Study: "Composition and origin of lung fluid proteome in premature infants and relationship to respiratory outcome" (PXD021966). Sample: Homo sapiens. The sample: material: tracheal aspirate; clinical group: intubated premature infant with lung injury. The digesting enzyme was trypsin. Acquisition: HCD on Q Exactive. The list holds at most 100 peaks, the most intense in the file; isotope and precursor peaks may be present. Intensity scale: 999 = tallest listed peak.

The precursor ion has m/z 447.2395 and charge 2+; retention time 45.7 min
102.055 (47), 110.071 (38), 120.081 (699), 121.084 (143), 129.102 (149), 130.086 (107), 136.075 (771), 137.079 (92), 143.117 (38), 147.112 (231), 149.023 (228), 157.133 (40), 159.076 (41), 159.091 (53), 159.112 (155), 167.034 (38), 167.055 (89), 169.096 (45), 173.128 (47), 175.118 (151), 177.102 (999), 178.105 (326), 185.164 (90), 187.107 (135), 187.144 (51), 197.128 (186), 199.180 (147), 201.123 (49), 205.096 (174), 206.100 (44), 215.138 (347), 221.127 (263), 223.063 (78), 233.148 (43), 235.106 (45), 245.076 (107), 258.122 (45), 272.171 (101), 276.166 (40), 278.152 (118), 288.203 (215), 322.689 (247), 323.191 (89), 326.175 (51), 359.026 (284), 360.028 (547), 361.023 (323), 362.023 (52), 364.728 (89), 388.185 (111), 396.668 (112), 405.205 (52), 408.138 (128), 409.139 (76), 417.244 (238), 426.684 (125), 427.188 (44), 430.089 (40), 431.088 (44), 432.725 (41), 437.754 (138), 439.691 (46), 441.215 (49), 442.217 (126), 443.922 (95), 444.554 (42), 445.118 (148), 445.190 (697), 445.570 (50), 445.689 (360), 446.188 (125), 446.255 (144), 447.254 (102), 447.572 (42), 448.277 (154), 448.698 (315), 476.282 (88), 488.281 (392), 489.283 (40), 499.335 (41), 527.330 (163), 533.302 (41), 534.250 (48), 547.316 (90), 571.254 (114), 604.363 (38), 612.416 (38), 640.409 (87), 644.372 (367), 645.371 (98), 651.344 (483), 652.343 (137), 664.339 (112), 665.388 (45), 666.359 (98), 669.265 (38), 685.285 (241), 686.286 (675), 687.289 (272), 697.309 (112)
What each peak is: y1 175.118, y2 288.203, y3 417.244, y4 488.281, y5 651.344, y5²⁺ 326.175, b3-H2O 388.185, a1 102.055, a2 215.138, immonium Y 136.075, immonium Y+i 137.079, y4+i 489.283, y5+i 652.343
What it could be:
1. ELYAELR [firm]
Molecular formula: C40H64N10O13; Mass error: -1.1 ppm; Bonds covered: 5 of 6; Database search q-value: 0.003; Measured neutral mass: 892.464 Da; Cleavage: one end was not made by the enzyme